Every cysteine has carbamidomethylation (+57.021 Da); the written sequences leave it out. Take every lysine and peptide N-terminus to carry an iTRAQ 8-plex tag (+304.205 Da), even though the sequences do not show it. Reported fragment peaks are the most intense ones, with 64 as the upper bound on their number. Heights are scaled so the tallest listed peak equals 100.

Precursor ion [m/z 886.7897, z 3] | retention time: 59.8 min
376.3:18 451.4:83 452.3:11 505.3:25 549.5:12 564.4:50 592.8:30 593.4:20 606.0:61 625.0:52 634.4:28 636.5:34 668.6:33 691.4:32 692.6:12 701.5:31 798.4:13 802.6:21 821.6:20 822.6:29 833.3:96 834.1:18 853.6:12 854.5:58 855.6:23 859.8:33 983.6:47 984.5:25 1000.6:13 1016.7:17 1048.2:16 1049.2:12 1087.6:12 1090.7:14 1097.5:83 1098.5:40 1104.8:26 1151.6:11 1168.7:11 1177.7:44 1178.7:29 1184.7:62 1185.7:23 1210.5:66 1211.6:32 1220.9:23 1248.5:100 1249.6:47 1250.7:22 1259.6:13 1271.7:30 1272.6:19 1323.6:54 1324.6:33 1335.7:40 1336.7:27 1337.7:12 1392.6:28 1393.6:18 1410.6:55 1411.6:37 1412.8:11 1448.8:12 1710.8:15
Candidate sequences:
  AEEGYENLLSPSDM[+15.9949]THIK (confident)
Chemical formula: C101[13C]14H184N28[15N]2O39S; Calculated monoisotopic mass: 2657.3468 Da; Intensity explained: 62%; Bonds covered: 15 of 17; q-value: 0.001
Annotation: 376.3 b1, 451.4 y1, 452.3 y1 13C, 505.3 b2, 549.5 b7^2, 564.4 y2, 606.0 b8^2, 625.0 y8^2, 634.4 b3, 668.6 y9^2, 691.4 b4, 692.6 b4 13C, 701.5 y3, 802.6 y4, 854.5 b5, 983.6 b6, 1048.2 b16^2, 1097.5 b7, 1098.5 b7 13C, 1104.8 b17^2, 1151.6 y7, 1210.5 b8, 1211.6 b8 13C, 1248.5 y8, 1249.6 y8 13C, 1323.6 b9, 1324.6 b9 13C, 1335.7 y9, 1336.7 y9 13C, 1410.6 b10, 1411.6 b10 13C, 1448.8 y10

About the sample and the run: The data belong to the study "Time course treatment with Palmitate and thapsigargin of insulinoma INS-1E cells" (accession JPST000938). The sample was prepared from Rattus rattus. Sample conditions: material: INS-1E insulinoma cells; strain: INS-1E. Proteins were proteolysed with trypsin. Run on LTQ Orbitrap Velos, fragmented with CID. Fragments were measured at unit resolution, so match them within 0.5 m/z.